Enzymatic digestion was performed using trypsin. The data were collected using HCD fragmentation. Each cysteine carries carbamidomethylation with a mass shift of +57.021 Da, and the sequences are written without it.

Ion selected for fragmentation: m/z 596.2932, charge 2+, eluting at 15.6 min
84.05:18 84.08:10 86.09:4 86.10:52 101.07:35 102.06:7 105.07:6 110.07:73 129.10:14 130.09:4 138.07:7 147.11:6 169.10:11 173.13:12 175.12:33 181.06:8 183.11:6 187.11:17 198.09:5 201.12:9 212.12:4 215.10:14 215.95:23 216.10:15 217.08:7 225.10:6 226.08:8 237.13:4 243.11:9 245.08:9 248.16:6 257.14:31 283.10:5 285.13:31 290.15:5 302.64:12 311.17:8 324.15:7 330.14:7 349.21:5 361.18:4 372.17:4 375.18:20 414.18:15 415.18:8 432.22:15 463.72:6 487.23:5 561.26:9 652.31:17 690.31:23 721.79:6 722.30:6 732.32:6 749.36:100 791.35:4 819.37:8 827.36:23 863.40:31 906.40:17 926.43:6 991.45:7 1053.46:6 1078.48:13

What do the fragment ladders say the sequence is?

A precursor at m/z 596.2932 with charge 2+ means a neutral mass of 1190.572 Da.

y fragments, read from the C-terminus, starting with one water and one proton (19.018):
y1 175.12: +156.10 = R
y3 432.22: +257.10 = possibly A + W, or C(+57.02) + P, or E + Q
y5 652.31: +220.09 = possibly G + Y
y6 749.36: +97.05 = P
y7 863.40: +114.04 = N
y8 991.45: +128.05 = Q
y9 1078.48: +87.03 = S
End of the y ladder to MH+: 113.10 = L/I

So far the sequence reads LSQNP<220.09><257.10>R, with masses in place of the unread parts. Mass does not tell L from I, so L stands for either.

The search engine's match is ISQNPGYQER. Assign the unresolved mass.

The gap of 220.09 is GY, calculated 220.085.
The gap of 257.10 is QE, calculated 257.101.
Whole peptide: calculated 1190.568 Da, measured 1190.572.

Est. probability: 99%
Labelled peaks:
- 749.36: y6
- 86.10: immonium L/I
- 101.07: immonium Q
- 175.12: y1
- 863.40: y7
- 375.18: y6^2
- 84.05: immonium E-18
- 652.31: y5
- 432.22: y3
- 1078.48: y9
- 173.13: a2
- 201.12: b2
- 311.17: b3-18
- 330.14: internal-SQN
- 991.45: y8
- 102.06: immonium E
- 183.11: b2-18
- 487.23: y8-18^2
Looks chimeric with: HFSPEDETTK (2+, m/z 595.77): y1 147.11, y2 248.16, b2 285.13, y3 349.21, b3 372.17, y7 819.37, y8 906.40